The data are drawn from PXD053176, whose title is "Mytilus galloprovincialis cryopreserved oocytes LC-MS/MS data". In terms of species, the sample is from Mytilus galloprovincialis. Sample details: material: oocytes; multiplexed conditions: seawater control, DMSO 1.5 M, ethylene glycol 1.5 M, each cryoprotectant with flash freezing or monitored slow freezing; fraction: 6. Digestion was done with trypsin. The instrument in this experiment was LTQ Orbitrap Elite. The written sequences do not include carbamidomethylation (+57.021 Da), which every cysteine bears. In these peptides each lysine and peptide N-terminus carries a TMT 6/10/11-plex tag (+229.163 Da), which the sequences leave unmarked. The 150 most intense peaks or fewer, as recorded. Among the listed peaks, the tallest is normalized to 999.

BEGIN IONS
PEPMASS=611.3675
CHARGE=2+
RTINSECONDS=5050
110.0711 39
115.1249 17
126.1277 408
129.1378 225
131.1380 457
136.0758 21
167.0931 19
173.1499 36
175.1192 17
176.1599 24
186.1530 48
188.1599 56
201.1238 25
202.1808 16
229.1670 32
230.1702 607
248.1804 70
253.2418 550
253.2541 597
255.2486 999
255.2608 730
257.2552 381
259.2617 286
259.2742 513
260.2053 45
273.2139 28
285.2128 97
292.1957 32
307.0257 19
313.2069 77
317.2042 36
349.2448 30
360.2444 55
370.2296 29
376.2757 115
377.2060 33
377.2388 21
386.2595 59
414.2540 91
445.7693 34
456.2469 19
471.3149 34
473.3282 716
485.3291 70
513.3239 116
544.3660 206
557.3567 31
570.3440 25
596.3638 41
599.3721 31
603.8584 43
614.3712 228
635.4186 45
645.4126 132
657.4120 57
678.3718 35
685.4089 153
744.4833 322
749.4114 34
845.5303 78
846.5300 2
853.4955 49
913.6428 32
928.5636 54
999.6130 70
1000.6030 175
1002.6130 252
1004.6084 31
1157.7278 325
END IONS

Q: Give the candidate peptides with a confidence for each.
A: M[Oxidation]TVTAPK
ID confidence: 0.99

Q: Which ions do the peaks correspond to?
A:
126.13  tag reporter
129.14  tag reporter
131.14  tag reporter
230.17  intact tag
376.28  y1
377.21  b1
414.25  b2-CH4SO
473.33  y2
513.32  b3-CH4SO
544.37  y3
614.37  b4-CH4SO
645.41  y4
678.37  b4
685.41  b5-CH4SO
744.48  y5
749.41  b5
845.53  y6
846.53  y6 13C

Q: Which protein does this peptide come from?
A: Cathepsin L (MGAL_10B048562, A0A8B6ERX1), residues 39 to 45; it is shared, with other genes numbering 1.

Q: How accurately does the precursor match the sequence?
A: The mass error is 0.0 ppm, as the calculated m/z is 611.3675.